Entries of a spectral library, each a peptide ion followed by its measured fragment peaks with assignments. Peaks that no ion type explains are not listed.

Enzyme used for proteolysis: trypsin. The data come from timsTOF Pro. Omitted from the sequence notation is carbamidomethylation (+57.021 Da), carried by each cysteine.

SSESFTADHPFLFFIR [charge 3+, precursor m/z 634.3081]
<pre>
391.147|6 [b(4)]
470.273|6 [y(7)++]
538.804|7 [y(8)++]
582.334|9 [y(4)]
631.827|8 [y(10)++]
695.424|8 [y(5)]
755.890|11 [y(12)++]
842.485|17 [y(6)]
939.542|100 [y(7)]
1076.599|8 [y(8)]
1191.631|6 [y(9)]
1363.715|42 [y(11)]
1492.773|8 [y(12)-H2O]
1597.806|31 [y(13)]
1726.851|17 [y(14)]
</pre>
Conf.: 99%

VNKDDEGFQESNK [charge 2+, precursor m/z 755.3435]
<pre>
261.152|2 [y(2)]
342.218|1 [b(3)]
348.188|1 [y(3)]
572.266|4 [b(5)]
581.753|2 [b(10)++]
605.286|5 [y(5)]
697.297|4 [y(12)-NH3++]
701.318|5 [b(6)]
809.370|6 [y(7)]
938.419|4 [y(8)]
1168.467|4 [y(10)]
1169.475|5 [y(10) M+1]
1296.562|16 [y(11)]
1410.608|18 [y(12)]
1509.680|100 [precursor]
</pre>
Conf.: 99%

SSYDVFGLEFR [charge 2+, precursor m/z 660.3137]
<pre>
279.098|6 [internal-YD]
300.154|4 [internal-GLE]
322.185|5 [y(2)]
435.149|3 [b(4)-H2O]
451.226|5 [y(3)]
453.158|11 [b(4)]
534.217|7 [b(5)-H2O]
564.315|6 [y(4)]
621.332|40 [y(5)]
651.306|4 [precursor-H2O++]
768.399|100 [y(6)]
867.469|31 [y(7)]
982.496|29 [y(8)]
1145.547|2 [y(9)]
</pre>
Conf.: 99%